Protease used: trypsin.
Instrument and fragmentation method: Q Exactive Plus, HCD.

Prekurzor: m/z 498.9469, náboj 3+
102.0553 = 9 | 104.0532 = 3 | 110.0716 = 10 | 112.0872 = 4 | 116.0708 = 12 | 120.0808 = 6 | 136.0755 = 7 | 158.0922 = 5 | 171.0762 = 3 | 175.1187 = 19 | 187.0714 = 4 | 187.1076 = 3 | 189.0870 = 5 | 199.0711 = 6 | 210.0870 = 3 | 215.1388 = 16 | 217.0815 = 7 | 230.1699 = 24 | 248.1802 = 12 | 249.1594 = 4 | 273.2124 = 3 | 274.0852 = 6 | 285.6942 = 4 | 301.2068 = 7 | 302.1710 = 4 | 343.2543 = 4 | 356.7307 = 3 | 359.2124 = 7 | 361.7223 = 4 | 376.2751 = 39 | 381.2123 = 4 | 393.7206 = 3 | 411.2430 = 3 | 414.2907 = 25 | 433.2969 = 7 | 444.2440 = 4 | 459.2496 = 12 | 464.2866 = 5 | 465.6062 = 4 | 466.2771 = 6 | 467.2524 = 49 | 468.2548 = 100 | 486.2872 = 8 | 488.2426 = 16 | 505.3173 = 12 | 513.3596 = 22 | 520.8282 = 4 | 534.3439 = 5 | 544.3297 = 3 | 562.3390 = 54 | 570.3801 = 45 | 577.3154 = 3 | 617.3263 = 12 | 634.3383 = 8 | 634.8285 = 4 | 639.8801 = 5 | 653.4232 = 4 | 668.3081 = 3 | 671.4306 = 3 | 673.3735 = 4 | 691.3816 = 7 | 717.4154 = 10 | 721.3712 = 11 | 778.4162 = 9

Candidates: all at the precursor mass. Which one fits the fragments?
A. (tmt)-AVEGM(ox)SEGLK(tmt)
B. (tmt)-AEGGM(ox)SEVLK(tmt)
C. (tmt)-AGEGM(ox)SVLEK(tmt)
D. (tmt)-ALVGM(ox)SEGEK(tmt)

D fits best. Looking at matched b and y ions, we get 2 for A, 2 for B, 3 for C and 10 for D.

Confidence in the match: 99%
Identified fragments:
376.2751 → y1+
505.3173 → y2+
562.3390 → y3+
691.3816 → y4+
778.4162 → y5+
301.2068 → b1+
414.2907 → b2+
513.3596 → b3+
570.3801 → b4+
717.4154 → b5+
544.3297 → y3-H2O+
673.3735 → y4-H2O+
273.2124 → a1+
102.0553 → imm. E
104.0532 → imm. M
230.1699 → intact tag